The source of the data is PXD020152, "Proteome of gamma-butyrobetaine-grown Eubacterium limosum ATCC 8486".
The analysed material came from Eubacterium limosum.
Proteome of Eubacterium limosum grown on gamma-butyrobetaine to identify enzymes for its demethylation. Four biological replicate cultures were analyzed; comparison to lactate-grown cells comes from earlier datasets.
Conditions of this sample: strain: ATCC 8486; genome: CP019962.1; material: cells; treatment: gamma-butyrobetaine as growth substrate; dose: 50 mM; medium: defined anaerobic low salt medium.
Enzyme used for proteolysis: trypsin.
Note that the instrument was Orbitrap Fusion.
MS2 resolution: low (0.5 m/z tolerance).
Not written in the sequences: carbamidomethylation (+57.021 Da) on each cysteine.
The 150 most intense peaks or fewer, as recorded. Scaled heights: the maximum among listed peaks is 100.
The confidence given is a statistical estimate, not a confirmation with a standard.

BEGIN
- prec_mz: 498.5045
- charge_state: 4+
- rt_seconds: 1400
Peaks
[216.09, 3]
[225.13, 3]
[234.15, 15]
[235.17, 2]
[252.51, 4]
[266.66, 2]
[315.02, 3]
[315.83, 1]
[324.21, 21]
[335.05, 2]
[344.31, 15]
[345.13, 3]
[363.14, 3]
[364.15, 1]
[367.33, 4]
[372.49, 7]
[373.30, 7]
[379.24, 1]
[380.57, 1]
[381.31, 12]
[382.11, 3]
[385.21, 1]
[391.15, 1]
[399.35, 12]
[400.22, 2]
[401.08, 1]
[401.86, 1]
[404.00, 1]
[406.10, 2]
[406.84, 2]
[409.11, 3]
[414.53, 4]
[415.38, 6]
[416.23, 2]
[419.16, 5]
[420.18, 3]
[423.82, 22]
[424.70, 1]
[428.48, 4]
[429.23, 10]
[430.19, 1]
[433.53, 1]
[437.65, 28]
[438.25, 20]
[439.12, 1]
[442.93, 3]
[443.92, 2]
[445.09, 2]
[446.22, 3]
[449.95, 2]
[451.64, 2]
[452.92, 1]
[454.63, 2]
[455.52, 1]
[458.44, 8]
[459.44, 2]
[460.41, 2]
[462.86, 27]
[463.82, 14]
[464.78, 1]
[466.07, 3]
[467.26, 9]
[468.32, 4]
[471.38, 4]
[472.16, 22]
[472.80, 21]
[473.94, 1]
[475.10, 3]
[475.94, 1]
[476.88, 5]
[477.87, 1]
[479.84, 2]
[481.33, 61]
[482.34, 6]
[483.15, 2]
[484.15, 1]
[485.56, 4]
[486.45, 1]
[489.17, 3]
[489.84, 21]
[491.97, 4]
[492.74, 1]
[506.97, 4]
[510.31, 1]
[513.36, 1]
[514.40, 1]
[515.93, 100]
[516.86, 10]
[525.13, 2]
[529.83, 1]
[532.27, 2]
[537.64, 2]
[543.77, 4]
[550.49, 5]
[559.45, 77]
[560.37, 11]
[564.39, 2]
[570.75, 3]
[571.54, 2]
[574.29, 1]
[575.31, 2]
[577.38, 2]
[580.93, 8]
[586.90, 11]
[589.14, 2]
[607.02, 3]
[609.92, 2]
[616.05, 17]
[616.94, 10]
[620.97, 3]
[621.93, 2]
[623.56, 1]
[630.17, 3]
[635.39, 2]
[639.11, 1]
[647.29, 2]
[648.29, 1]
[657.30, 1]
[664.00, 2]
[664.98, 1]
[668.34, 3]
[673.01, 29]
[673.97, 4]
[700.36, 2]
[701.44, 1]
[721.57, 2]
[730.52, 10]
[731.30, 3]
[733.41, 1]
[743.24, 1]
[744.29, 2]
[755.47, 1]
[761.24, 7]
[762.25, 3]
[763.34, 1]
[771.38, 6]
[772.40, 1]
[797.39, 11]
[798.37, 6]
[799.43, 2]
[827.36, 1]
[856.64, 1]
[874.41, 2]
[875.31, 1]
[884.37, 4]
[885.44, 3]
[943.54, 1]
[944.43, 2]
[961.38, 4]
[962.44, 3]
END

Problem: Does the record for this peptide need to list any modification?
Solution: No, none.

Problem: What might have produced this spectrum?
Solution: SGHHIDNLSPSIVRDESK, probability 0.99

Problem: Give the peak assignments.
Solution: [(234.15, "y2"), (324.21, "b6^2"), (344.31, "y9^3"), (363.14, "y3"), (381.31, "b7^2"), (419.16, "b4"), (423.82, "y7^2"), (437.65, "b8^2"), (467.26, "y8^2"), (472.16, "b9-H2O^2"), (481.33, "b9^2"), (515.93, "y9^2"), (532.27, "b5"), (559.45, "y10^2"), (586.90, "b16^3"), (616.05, "y11^2"), (647.29, "b6"), (673.01, "y12^2"), (730.52, "y13^2"), (761.24, "b7"), (762.25, "b7 M+1"), (874.41, "b8"), (875.31, "b8 M+1"), (961.38, "b9")]

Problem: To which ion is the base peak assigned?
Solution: Ion: y9^2. m/z: 515.93. Corresponds to the last 9 residues (PSIVRDESK), charge 2+.